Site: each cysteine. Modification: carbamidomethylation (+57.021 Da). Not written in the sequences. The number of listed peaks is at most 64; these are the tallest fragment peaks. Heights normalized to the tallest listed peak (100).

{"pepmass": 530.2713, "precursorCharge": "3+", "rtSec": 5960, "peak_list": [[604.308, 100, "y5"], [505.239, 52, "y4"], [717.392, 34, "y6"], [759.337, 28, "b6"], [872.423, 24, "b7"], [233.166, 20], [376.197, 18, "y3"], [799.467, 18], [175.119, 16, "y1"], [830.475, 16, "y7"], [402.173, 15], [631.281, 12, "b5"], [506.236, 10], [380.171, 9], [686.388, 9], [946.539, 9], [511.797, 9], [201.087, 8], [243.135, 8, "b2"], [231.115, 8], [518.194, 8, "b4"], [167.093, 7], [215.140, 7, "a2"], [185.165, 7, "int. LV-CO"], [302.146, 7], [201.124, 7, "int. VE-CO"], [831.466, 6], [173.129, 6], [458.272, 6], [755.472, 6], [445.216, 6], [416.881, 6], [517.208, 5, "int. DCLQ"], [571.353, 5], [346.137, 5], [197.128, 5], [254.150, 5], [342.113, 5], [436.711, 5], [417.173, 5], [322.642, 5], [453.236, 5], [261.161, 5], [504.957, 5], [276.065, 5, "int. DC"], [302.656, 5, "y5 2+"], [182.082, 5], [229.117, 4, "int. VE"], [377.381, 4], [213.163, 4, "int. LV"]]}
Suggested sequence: LEDCLQLLVESNR
Reliability: 0.99
Other contenders: none close
Calculated mass: 1587.7927 Da
Intensity explained: 61%
Bonds covered: 9 of 12
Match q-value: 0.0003
Order not shown by the fragments: L1-E2, D3-C4, S11-N12

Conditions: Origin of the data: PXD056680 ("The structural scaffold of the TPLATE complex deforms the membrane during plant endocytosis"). This one is from Arabidopsis thaliana. The study determines the structure and flexibility of the plant TPLATE endocytic complex by integrative structural approaches including crosslinking mass spectrometry. The peptides come from proteins digested with trypsin.